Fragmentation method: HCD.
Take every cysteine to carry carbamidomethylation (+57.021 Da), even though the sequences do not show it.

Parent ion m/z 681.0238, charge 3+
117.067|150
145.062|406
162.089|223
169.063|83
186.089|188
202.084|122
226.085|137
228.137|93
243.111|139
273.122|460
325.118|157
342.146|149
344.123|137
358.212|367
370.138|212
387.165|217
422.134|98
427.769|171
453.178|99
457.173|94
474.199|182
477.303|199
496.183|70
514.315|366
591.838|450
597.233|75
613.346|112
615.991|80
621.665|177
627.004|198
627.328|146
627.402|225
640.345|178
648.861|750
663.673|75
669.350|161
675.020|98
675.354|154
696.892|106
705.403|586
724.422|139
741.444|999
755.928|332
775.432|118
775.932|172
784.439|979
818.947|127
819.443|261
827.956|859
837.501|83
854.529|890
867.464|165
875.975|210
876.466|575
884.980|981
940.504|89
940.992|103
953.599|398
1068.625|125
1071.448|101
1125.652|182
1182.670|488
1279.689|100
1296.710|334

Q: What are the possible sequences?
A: SGQNSGTLNGGDVINLRPNK
Confidence: firm, 99%

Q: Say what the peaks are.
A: 117.067 [a2], 145.062 [b2], 186.089 [int GQ], 202.084 [int NS], 228.137 [int LN], 243.111 [int QN], 273.122 [b3], 344.123 [int NGGD], 358.212 [y3], 370.138 [b4-NH3], 387.165 [b4], 427.769 [y7++], 457.173 [b5-NH3], 474.199 [b5], 477.303 [y8++], 514.315 [y4], 591.838 [y11++], 627.402 [y5], 640.345 [y12-NH3++], 648.861 [y12++], 675.020 [prec-H2O+++], 675.354 [prec-NH3+++], 696.892 [y13-NH3++], 705.403 [y13++], 724.422 [y6-NH3], 741.444 [y6], 755.928 [y14++], 775.432 [y15-H2O++], 775.932 [y15-NH3++], 784.439 [y15++], 818.947 [y16-H2O++], 819.443 [y16-NH3++], 827.956 [y16++], 837.501 [y7-NH3], 854.529 [y7], 875.975 [y17-H2O++], 876.466 [y17-NH3++], 884.980 [y17++], 953.599 [y8], 1068.625 [y9], 1071.448 [b12-NH3], 1125.652 [y10], 1182.670 [y11], 1279.689 [y12-NH3], 1296.710 [y12]

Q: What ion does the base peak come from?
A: Assignment for m/z 741.444: y6, i.e. the last 6 residues (NLRPNK), charge 1+.